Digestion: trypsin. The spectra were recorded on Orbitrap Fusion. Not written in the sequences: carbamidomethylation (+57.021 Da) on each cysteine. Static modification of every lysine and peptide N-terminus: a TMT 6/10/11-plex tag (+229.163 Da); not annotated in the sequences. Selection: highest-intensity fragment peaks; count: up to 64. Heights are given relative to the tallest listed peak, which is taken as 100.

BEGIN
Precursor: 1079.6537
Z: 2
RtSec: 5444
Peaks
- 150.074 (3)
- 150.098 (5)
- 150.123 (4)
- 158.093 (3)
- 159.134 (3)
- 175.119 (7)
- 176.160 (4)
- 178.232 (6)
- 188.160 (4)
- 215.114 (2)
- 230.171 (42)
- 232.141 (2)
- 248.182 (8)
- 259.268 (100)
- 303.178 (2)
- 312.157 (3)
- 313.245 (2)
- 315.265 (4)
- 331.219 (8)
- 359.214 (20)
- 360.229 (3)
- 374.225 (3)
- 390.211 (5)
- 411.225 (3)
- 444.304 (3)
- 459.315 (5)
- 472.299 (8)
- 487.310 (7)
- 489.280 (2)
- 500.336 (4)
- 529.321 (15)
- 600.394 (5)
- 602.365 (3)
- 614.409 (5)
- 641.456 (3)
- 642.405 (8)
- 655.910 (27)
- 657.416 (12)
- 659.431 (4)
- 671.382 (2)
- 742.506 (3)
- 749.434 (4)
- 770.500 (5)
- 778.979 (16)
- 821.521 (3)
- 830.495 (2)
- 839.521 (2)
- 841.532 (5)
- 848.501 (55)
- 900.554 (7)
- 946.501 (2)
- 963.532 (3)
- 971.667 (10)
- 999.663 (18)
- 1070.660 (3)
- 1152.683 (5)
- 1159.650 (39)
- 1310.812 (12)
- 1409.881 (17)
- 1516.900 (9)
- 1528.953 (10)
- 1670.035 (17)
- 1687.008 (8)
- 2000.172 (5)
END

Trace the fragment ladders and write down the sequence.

With a charge of 2+, the precursor at m/z 1079.6537 amounts to 2157.293 Da as a neutral molecule.

Starting from water plus a proton (19.018), the y series reads from the C-terminus:
y1 175.119: +156.101 = R
y2 232.141: +57.022 = G
y3 303.178: +71.037 = A
y4 390.211: +87.033 = S
y5 489.280: +99.069 = V
y6 602.365: +113.085 = L/I
y7 749.434: +147.069 = F
y8 848.501: +99.067 = V
y9 963.532: +115.031 = D
y11 1159.650: +196.118 = a mass that would fit P + V
y12 1516.900: +357.250 = K(+229.16)
y14 1687.008: +170.108 = a mass that would fit A + V, or G + L/I
From the end of the y ladder to the whole peptide (MH+): 471.29 = a mass that would fit E + L/I, after taking off the terminal +229.16

Reading the b ions from the N-terminus, with a proton (1.007) as the start:
b1 359.214: +358.207 = E with the terminal +229.16
b2 472.299: +113.085 = L/I
b3 529.321: +57.022 = G
b4 642.405: +113.084 = L/I
b5 999.663: +357.258 = K(+229.16)
b(n) 1310.812: +311.149 = an unresolved gap
b(n) 1409.881: +99.069 = V
b(n) 1670.035: +260.154 = a mass that would fit F + L/I

Combined: ELGLK<196.118>DVFLVSAGR. These steps give only the mass of each gap. Leu and Ile weigh the same, so both are written L.

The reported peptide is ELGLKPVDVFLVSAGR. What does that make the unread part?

196.118: PV, 196.121 by calculation
The peptide's calculated mass is 2157.293 Da.

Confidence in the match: confident, 99%
Matched peaks: 848.501: y8, 230.171: cleaved tag, 1159.650: y11, 655.910: b8^2, 359.214: b1, 999.663: b5, 1670.035: b11, 1409.881: b9, 778.979: b10^2, 529.321: b3, 1310.812: b8, 971.667: a5, 1516.900: y12, 331.219: a1, 1687.008: y14, 472.299: b2, 642.405: b4, 175.119: y1, 900.554: y15^2, 614.409: a4, 390.211: y4, 749.434: y7, 444.304: a2, 312.157: int PVD, 411.225: int PVDV, 602.365: y6, 641.456: int LGLK, 158.093: y1-NH3, 1070.660: p-H2O^2, 963.532: y9, 360.229: int VFL, 489.280: y5, 671.382: int PVDVFL, 830.495: y8-H2O, 232.141: y2, 303.178: y3, 946.501: y9-NH3, 215.114: y2-NH3